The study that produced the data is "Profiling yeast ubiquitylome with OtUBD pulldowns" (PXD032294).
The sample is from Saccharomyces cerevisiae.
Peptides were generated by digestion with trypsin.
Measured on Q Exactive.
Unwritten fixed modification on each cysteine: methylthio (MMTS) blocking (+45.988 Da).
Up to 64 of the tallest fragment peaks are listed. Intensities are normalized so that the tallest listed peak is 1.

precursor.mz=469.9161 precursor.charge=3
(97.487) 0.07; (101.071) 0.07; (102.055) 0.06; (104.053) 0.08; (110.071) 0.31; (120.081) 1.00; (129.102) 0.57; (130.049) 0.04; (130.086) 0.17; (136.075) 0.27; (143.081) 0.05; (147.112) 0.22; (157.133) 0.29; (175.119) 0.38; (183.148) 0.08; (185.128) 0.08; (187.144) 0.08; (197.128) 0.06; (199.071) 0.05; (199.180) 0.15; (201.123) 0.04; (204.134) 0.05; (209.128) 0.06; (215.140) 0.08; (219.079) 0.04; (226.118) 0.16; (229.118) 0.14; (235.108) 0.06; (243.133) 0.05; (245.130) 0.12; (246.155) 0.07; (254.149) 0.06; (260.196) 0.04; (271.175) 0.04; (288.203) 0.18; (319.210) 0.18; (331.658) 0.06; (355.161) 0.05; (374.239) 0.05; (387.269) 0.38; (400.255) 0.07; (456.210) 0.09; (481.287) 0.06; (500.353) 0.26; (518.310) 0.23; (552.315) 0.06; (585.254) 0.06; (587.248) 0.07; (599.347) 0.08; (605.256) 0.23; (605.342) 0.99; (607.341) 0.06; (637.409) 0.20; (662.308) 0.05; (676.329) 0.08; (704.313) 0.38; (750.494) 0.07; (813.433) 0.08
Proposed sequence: KMESEVVSMVLR (near certain, 99%)
PTMs: none
Molecular formula: C59H106N16O19S2
Intensity explained: 29%
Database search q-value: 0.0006
Protein's organism: Saccharomyces cerevisiae
Neutral mass: 1406.726 Da
Order not shown by the fragments: K1-E5
Ion assignments:
(97.487) 0.07 (none); (101.071) 0.07 (none); (102.055) 0.06 (Imm-E); (104.053) 0.08 (Imm-M); (110.071) 0.31 (none); (120.081) 1.00 (none); (129.102) 0.57 (none); (130.049) 0.04 (none); (130.086) 0.17 (none); (136.075) 0.27 (none); (143.081) 0.05 (none); (147.112) 0.22 (none); (157.133) 0.29 (none); (175.119) 0.38 (y1); (183.148) 0.08 (none); (185.128) 0.08 (none); (187.144) 0.08 (none); (197.128) 0.06 (none); (199.071) 0.05 (none); (199.180) 0.15 (none); (201.123) 0.04 (none); (204.134) 0.05 (none); (209.128) 0.06 (none); (215.140) 0.08 (none); (219.079) 0.04 (none); (226.118) 0.16 (none); (229.118) 0.14 (none); (235.108) 0.06 (none); (243.133) 0.05 (none); (245.130) 0.12 (none); (246.155) 0.07 (none); (254.149) 0.06 (none); (260.196) 0.04 (none); (271.175) 0.04 (y2-NH3); (288.203) 0.18 (y2); (319.210) 0.18 (none); (331.658) 0.06 (none); (355.161) 0.05 (none); (374.239) 0.05 (none); (387.269) 0.38 (y3); (400.255) 0.07 (none); (456.210) 0.09 (none); (481.287) 0.06 (none); (500.353) 0.26 (none); (518.310) 0.23 (y4); (552.315) 0.06 (none); (585.254) 0.06 (none); (587.248) 0.07 (b5-H2O); (599.347) 0.08 (none); (605.256) 0.23 (b5); (605.342) 0.99 (y5); (607.341) 0.06 (none); (637.409) 0.20 (none); (662.308) 0.05 (none); (676.329) 0.08 (none); (704.313) 0.38 (none); (750.494) 0.07 (none); (813.433) 0.08 (none)